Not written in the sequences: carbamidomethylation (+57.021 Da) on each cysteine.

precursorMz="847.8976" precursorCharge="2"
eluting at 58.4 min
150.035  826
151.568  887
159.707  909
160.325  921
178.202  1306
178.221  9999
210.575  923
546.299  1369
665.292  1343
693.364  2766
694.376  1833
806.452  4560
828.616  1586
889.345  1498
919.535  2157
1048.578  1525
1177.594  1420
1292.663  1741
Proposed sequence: SGEEDEEILFK(+114.04)ER (near certain, 99%)
Elemental formula: C71H111N19O29 | Bonds covered: 5 of 12 | Source protein: E3 SUMO-protein ligase RanBP2 (RANBP2, P49792) | Organism: Homo sapiens | Precursor neutral mass: 1693.781 Da
Identified fragments: 546.299 y3; 693.364 y4; 806.452 y5; 889.345 b8; 919.535 y6; 1048.578 y7

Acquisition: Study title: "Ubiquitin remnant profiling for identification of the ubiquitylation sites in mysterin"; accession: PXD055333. Sample from Homo sapiens. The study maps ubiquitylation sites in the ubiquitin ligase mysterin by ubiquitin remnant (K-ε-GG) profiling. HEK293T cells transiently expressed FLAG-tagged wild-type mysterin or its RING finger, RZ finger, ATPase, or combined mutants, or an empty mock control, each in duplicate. Experimental condition: strain: HEK293T; material: cells; genotype: mysterin ATPase mutant (K2426A/K2775A) overexpression; extract: K-ε-GG ubiquitin remnant peptide enrichment. Digestion was done with trypsin. Acquisition details: instrument Orbitrap Fusion Lumos, fragmentation HCD.